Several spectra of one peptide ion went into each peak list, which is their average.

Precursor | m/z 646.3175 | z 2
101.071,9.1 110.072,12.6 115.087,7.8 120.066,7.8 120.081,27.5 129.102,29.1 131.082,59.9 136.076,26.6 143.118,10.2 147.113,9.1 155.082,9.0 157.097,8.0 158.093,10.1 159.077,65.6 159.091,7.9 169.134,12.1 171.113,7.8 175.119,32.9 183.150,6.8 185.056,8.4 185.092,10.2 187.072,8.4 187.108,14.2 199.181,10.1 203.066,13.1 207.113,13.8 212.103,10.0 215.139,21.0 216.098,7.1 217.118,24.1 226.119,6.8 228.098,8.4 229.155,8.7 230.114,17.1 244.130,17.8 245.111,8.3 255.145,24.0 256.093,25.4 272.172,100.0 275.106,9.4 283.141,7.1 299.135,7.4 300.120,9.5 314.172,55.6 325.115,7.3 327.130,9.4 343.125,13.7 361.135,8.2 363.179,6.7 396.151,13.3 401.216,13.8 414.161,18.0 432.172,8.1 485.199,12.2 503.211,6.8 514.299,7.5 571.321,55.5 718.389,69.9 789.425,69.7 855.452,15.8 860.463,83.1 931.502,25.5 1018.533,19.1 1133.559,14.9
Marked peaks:
y2+	272.17
y8+	860.46
y6+	718.39
y7+	789.43
b2+	159.08
a2+	131.08
y5+	571.32
y1+	175.12
imm F	120.08
y9+	931.50
b3-H2O+	256.09
y2-NH3+	255.15
y10+	1018.53
b5-H2O+	414.16
internal-SAA	230.11
y11+	1133.56
y3+	401.22
b4-H2O+	343.13
internal-DS	203.07
b6-H2O+	485.20
internal-GI-CO	143.12
y1-NH3+	158.09
internal-SAA-H2O	212.10
internal-DS-H2O	185.06
internal-AD	187.07
b4+	361.14
b5+	432.17
internal-GI	171.11
y4+	514.30
b6+	503.21
Ranked matches:
1. SADSAAAFGIEPR (99%)
Mods: none | Calculated mass: 1290.6204 Da | Explained intensity: 66% | Bond coverage: 11 of 12

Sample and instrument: Taxon: Escherichia coli. Peptide fragmentation: HCD.